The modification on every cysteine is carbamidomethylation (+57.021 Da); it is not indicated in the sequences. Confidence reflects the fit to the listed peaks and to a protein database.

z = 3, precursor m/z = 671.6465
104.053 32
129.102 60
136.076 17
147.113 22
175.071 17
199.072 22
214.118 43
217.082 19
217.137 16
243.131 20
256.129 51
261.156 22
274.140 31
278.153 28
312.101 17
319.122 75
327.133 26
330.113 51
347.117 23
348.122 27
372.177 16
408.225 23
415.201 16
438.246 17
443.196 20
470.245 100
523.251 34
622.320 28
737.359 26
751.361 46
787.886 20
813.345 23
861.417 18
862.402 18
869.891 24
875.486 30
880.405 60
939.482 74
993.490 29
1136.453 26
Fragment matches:
939.482,y9
470.245,y9(2+)
347.117,b2
875.486,y9-CH4SO
438.246,y9-CH4SO(2+)
319.122,a2
372.177,EEL internal
104.053,M immonium
Putative peptide: CWDQEELLPGGHGLM(ox)VR
Probability correct: 0.60
Next best: something else - 0.40

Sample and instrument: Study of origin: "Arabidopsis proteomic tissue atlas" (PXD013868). Species sampled: Arabidopsis thaliana. The sample: strain: Columbia-0; genotype: wild type. Protease used: trypsin. Precursors were fragmented using HCD; instrument: Q Exactive HF.